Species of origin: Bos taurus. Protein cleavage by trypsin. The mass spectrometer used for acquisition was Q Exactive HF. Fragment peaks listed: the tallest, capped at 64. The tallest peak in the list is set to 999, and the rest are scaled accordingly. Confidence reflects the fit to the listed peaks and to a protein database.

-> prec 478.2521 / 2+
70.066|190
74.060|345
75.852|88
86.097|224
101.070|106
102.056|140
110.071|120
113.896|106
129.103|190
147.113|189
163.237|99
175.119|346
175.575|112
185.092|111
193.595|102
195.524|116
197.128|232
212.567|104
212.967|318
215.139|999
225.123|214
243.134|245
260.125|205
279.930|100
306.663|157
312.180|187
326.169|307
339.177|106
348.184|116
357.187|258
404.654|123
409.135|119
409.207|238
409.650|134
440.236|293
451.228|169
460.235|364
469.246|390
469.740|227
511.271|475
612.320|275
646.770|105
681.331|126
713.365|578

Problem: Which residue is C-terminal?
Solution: The residue is arginine (R).

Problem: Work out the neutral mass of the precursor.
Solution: 954.490 Da, calculated as (m/z − 1.00728) × 2.

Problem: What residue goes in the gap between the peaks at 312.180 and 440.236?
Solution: It works out to 128.056, which fits glutamine (Q) (residue mass 128.059).

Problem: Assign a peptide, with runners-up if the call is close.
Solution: ELTTAQHR (firm)

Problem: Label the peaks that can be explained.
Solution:
- immonium T, 74.060
- immonium L/I, 86.097
- immonium Q, 101.070
- a1, 102.056
- immonium H, 110.071
- y1, 175.119
- a2, 215.139
- b2-H2O, 225.123
- b2, 243.134
- y5++, 306.663
- y2, 312.180
- b3-H2O, 326.169
- y6-H2O++, 348.184
- y6++, 357.187
- y3, 440.236
- precursor-H2O++, 469.246
- precursor-NH3++, 469.740
- y4, 511.271
- y5, 612.320
- y6, 713.365

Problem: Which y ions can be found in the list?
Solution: y1, y2, y3, y4, y5 and y6.